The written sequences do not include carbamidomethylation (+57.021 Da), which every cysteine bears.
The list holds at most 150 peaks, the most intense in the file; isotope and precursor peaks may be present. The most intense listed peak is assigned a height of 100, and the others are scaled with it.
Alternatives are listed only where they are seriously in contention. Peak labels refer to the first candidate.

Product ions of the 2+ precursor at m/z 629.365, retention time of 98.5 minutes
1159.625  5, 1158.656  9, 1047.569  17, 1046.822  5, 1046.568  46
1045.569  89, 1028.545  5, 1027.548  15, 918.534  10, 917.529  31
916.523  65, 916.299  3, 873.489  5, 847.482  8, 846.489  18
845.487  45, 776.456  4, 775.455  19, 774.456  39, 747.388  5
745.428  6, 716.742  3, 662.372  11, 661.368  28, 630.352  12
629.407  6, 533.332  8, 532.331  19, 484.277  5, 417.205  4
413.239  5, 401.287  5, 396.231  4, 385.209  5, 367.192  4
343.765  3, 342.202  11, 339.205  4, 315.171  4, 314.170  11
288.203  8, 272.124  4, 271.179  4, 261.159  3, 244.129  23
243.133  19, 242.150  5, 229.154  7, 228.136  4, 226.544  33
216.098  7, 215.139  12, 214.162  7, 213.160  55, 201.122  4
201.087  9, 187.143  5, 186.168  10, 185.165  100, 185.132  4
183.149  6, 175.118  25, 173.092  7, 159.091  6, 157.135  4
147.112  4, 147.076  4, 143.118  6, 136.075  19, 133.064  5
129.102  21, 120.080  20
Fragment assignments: y1 = 175.12; y2 = 288.20; y3 = 401.29; y4 = 532.33; y5 = 661.37; y6 = 774.46; y7 = 845.49; y8 = 916.52; y9 = 1045.57; y10 = 1158.66; b2 = 213.16; b3 = 342.20; b4 = 413.24; b5 = 484.28; y2-NH3 = 271.18; y9-H2O = 1027.55; a2 = 185.17; int. EA-CO = 173.09; int. EA = 201.09; int. LE-CO = 215.14; int. LE = 243.13; int. EAA = 272.12; int. LEA = 314.17; int. LEAA = 385.21; a2 M+1 = 186.17; b2 M+1 = 214.16; int. LEA M+1 = 315.17; y4 M+1 = 533.33; y5 M+1 = 662.37; y6 M+1 = 775.46; y6 M+2 = 776.46; y7 M+1 = 846.49; y8 M+1 = 917.53; y8 M+2 = 918.53; y9-H2O M+1 = 1028.55; y9 M+1 = 1046.57; y9 M+2 = 1047.57
Proposed sequence: VLEAALEMILR 0.99
Mods: none; Formula: C56H100N14O16S; Theoretical neutral mass: 1256.7162 Da; Bonds covered: 10 of 10; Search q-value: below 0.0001; Protein: DNA polymerase III PolC-type (polC, H9UEM6); Protein positions: 1296-1306; Organism: Fervidobacterium pennivorans; Measured neutral mass: 1256.715 Da; Order not fixed by the main ion series: none

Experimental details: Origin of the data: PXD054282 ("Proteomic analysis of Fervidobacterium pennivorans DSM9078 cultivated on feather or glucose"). Sample from Fervidobacterium pennivorans DSM 9078. Proteolytic enzyme: trypsin. Acquired on Orbitrap Exploris 480.